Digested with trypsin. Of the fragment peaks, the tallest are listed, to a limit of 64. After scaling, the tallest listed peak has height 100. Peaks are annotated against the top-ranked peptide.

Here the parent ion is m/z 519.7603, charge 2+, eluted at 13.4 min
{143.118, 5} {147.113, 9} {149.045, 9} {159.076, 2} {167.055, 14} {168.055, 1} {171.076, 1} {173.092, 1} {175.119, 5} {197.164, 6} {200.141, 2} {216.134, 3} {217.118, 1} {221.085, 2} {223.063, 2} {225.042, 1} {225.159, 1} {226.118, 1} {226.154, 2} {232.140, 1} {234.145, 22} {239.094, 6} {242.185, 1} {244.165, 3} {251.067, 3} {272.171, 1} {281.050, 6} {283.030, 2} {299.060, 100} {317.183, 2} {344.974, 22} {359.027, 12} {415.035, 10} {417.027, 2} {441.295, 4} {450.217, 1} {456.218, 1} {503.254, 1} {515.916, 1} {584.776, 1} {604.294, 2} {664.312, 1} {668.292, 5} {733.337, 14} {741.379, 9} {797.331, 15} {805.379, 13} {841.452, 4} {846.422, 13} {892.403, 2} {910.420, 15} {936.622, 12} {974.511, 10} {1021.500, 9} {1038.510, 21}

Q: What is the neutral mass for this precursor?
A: M = (m/z − 1.00728) × 2 = 1037.506 Da.

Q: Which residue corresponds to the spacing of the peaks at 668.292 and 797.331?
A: Measured gap 129.039 versus residue mass 129.043: a match to glutamate (E).

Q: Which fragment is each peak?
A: 147.113 is y1, 234.145 is y2, 450.217 is y4, 668.292 is y6, 797.331 is y7, 910.420 is y8, 242.185 is b2, 805.379 is b7, 892.403 is b8, 216.134 is y2-18, 217.118 is y2-17, 604.294 is y6-64, 733.337 is y7-64, 846.422 is y8-64, 225.159 is b2-17, 741.379 is b7-64, 1038.510 is p

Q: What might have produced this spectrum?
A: {"KLEAM[Oxidation]TN[Deamidated]SK": "99%"}

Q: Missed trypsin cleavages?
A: The sequence shows 1: after K1.

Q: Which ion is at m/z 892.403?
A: m/z 892.403 is b8: the first 8 residues (KLEAMTNS), charge 1+.